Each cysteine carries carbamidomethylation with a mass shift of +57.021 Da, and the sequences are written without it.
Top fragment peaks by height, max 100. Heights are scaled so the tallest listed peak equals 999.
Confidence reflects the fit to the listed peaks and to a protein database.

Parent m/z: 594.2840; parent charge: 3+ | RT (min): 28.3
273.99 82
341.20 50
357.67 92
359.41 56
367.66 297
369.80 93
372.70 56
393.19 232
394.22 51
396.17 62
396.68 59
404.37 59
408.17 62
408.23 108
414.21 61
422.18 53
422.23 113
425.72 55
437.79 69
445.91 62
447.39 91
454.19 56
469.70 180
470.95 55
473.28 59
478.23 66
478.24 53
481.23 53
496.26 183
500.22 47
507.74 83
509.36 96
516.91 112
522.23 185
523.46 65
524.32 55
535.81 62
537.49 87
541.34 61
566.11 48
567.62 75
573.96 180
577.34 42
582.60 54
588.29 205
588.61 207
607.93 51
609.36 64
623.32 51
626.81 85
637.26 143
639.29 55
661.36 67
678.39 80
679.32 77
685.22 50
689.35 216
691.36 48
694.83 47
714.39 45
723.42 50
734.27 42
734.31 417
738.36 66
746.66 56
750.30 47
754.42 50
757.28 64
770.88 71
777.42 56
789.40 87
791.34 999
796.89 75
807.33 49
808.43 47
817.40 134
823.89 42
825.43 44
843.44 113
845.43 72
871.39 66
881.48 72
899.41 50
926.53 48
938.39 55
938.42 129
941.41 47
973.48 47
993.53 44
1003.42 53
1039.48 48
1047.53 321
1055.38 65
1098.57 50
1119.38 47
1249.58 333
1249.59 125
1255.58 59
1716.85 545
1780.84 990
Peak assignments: 393.19 y3 +MSR; 522.23 y4 +E; 637.26 y5 +D; 734.31 y6 +P; 367.66 y6 2+; 791.34 y7 +G; 396.17 y7 2+; 469.70 y8 2+ +F; 1249.59 y11 +PLT; 689.35 y12 2+ +K; 817.40 y15 2+ +GAQ; 843.44 b8; 422.23 b8 2+; 1047.53 b10 +FG; 694.83 b13 2+ +PDE; 678.39 b7-CH4SO; 825.43 b8-H2O; 973.48 b9-NH3; 588.61 precursor-NH3 3+; 1780.84 precursor
Top hit: M(ox)GAQKPLTFGPDEMSR
Reliability: high
Lower-ranked matches: none in contention
PTMs: oxidation on M1
Theoretical neutral mass: 1779.8284 Da
Precursor mass error: +1.0 ppm
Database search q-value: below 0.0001
From protein: Phosphomannomutase/phosphoglucomutase (CCNA_02347, A0A0H3CAF5)
Protein positions: 132-147
Protein's organism: Caulobacter vibrioides
Measured neutral mass: 1779.830 Da

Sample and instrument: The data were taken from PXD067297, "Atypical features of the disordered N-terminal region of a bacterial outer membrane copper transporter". Organism of origin: Caulobacter vibrioides NA1000. Digest: trypsin. Acquired on timsTOF Pro.